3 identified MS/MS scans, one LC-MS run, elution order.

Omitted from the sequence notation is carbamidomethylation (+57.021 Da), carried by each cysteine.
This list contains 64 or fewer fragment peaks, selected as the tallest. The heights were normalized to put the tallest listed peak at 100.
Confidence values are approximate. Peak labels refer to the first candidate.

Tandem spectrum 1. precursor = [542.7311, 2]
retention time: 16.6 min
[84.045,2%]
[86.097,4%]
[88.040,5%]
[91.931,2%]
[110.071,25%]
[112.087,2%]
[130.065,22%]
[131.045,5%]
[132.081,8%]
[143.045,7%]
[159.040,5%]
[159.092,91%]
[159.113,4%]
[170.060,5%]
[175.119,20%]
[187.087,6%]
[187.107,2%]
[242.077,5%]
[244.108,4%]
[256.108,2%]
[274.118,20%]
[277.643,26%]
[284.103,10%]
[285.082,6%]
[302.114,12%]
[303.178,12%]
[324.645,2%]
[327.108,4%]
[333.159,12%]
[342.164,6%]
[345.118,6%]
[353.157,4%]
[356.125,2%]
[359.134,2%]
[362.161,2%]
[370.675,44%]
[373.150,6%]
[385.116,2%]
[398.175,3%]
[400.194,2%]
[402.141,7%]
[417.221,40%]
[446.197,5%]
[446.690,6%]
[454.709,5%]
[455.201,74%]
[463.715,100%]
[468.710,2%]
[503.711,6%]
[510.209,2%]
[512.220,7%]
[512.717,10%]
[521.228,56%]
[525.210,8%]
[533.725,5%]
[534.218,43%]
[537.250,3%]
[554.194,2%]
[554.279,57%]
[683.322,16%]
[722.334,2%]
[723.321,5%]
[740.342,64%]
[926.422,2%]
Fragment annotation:
84.045,imm(E-H2O)
88.040,imm(D)
110.071,imm(H)
112.087,imm(R-NH3)
131.045,a1
159.040,b1
159.092,imm(W)
175.119,y1
244.108,int WG
277.643,y4^2
303.178,y2
327.108,b2-H2O
333.159,y5-H2O^2
342.164,y5^2
345.118,b2
362.161,y6-NH3^2
370.675,y6^2
373.150,int WGE
400.194,y3-NH3
402.141,b3
417.221,y3
454.709,y7-H2O^2
455.201,y7-NH3^2
463.715,y7^2
510.209,int WGEH
533.725,p-H2O^2
534.218,p-NH3^2
537.250,y4-NH3
554.279,y4
683.322,y5
722.334,y6-H2O
723.321,y6-NH3
740.342,y6
926.422,y7
Proposed sequence: (+43.01)-DWGEHNQR
Est. probability: 99%

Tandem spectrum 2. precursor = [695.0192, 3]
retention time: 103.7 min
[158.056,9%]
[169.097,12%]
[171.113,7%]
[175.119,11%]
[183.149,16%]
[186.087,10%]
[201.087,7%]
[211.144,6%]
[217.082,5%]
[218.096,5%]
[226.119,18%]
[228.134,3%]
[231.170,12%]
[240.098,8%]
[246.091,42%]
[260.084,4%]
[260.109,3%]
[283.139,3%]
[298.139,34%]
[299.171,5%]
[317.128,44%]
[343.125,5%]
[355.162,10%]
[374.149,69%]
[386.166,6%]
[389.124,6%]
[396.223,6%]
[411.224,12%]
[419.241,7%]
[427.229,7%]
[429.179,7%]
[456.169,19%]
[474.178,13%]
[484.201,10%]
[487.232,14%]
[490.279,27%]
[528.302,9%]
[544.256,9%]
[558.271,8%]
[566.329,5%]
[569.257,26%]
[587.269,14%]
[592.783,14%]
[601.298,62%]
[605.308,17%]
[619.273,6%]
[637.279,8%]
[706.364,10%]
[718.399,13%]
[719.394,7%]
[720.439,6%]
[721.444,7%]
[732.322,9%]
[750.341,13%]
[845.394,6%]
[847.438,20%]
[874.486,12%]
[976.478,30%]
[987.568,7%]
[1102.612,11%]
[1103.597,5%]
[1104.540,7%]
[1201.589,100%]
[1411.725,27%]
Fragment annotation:
171.113,int GL
175.119,y1
183.149,int PL-CO
186.087,int GQ
211.144,int PL
218.096,a2
226.119,int QP
228.134,int GLG
246.091,b2
283.139,int GQP
299.171,int LGQ
317.128,b3
355.162,int PQE
374.149,b4
396.223,int LGQP
419.241,y3
484.201,int PQEE
487.232,b5
490.279,y4
544.256,b6
592.783,y10-NH3^2
601.298,y10^2
605.308,y5
706.364,y12^2
718.399,y6
847.438,y7
976.478,y8
1104.540,y9
1201.589,y10
1411.725,y12
Proposed sequence: (+43.01)-AMAGLGQPLPQEELDAMIR
Est. probability: 99%

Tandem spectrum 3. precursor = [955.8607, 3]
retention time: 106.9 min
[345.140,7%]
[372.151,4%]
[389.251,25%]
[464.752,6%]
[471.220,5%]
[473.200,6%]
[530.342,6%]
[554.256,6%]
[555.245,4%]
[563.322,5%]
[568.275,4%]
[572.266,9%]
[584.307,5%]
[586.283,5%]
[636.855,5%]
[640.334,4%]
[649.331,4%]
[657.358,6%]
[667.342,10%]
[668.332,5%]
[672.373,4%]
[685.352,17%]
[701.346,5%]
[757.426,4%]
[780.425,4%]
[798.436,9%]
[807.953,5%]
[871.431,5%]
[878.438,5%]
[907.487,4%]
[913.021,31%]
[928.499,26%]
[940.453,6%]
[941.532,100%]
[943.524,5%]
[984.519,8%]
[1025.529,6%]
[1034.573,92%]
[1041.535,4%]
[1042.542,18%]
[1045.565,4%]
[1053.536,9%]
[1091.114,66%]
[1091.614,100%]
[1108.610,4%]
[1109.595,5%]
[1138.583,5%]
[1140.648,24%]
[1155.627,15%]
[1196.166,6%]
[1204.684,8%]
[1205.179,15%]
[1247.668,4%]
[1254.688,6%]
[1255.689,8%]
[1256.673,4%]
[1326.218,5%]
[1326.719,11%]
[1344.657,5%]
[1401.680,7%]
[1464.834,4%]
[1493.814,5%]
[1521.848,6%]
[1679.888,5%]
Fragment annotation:
345.140,int TGGE
372.151,int GGEQ
389.251,y3
563.322,y10^2
568.275,b6-H2O
586.283,b6
636.855,y11^2
657.358,a7
667.342,b7-H2O
668.332,b7-NH3
672.373,y6
685.352,b7
757.426,y13^2
780.425,b8-H2O
798.436,b8
807.953,y14^2
913.021,y16^2
941.532,y17^2
984.519,b9
1034.573,y18^2
1041.535,b10
1091.114,y19^2
1091.614,y19^2 M+1
1108.610,y10-NH3
1138.583,b11
1140.648,y20^2
1196.166,y21-NH3^2
1204.684,y21^2
1205.179,y21^2 M+1
1254.688,y11-H2O
1255.689,y11-NH3
1326.218,y24^2
1326.719,y24^2 M+1
Proposed sequence: ITGGEQVLWGPITQIFPTVRPADLTR
Est. probability: 99%

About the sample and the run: The sample under study is from Homo sapiens. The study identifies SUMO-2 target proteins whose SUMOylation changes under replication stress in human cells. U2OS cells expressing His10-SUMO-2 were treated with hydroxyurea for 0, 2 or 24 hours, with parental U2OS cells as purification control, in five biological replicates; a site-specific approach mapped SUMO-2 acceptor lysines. Digestion enzyme: trypsin. Fragmentation | HCD.